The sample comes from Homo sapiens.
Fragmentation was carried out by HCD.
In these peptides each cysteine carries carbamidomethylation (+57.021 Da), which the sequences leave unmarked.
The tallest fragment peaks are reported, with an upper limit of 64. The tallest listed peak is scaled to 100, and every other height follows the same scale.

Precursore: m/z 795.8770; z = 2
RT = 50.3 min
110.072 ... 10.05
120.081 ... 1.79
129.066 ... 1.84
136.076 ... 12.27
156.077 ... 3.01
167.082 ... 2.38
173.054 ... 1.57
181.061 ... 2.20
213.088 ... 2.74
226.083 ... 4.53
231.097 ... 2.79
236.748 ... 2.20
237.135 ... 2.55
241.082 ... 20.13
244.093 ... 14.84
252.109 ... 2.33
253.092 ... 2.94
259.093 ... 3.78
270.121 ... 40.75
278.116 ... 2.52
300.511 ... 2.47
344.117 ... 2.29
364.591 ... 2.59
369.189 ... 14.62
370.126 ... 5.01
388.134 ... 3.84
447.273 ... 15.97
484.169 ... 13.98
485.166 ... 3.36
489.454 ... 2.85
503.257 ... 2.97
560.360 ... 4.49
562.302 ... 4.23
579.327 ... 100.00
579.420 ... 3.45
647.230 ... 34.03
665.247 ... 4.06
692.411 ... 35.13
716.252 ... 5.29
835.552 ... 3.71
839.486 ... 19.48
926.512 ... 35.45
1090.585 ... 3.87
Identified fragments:
| m/z | ion |
|---|---|
| 270.121 | y2 |
| 369.189 | y3 |
| 579.327 | y5 |
| 692.411 | y6 |
| 839.486 | y7 |
| 926.512 | y8 |
| 259.093 | b2 |
| 388.134 | b3 |
| 665.247 | b5 |
| 252.109 | y2-H2O |
| 253.092 | y2-NH3 |
| 562.302 | y5-NH3 |
| 241.082 | b2-H2O |
| 370.126 | b3-H2O |
| 484.169 | b4-H2O |
| 647.230 | b5-H2O |
| 231.097 | a2 |
| 226.083 | internal EN-H2O |
| 237.135 | internal VH |
| 244.093 | internal EN |
| 278.116 | internal NY |
| 447.273 | internal PLVH |
| 110.072 | immonium H |
| 120.081 | immonium F |
| 136.076 | immonium Y |
Shortlist:
1) EEENYSFLPLVHN	99%
Modified residues: none
Chemical formula: C72H103N17O24
Cleavages seen: 8 of 12
Residues whose order the peaks leave open: N4-Y5, P9-L10, H12-N13